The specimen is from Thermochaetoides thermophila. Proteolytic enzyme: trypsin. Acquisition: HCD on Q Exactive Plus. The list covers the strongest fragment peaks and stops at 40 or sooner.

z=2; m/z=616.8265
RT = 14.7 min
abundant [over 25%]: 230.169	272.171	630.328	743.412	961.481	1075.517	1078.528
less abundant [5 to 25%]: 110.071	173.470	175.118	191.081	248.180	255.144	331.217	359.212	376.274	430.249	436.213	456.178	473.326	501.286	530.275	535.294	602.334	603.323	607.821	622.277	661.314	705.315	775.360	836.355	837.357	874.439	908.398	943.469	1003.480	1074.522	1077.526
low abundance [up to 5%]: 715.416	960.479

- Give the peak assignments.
  175.118 → y(1) +R
272.171 → y(2) +P
603.323 → y(4) +LW[+31.9898]
874.439 → y(7) +AAE
359.212 → b(1) +[+229.1629]-E
430.249 → b(2) +A
501.286 → b(3) +A
630.328 → b(4) +E
743.412 → b(5) +L
961.481 → b(6) +W[+31.9898]
255.144 → y(2)-NH3
943.469 → b(6)-H2O
331.217 → a(1)
602.334 → a(4)
715.416 → a(5)
607.821 → parent-H2O^2+
230.169 → tag ion

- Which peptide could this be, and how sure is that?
  * [+229.1629]-EAAELW[+31.9898]PR [90%]

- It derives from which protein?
  60S ribosomal protein l23-like protein (CTHT_0074440, G0SI44, Chaetomium thermophilum), residues 123 to 130.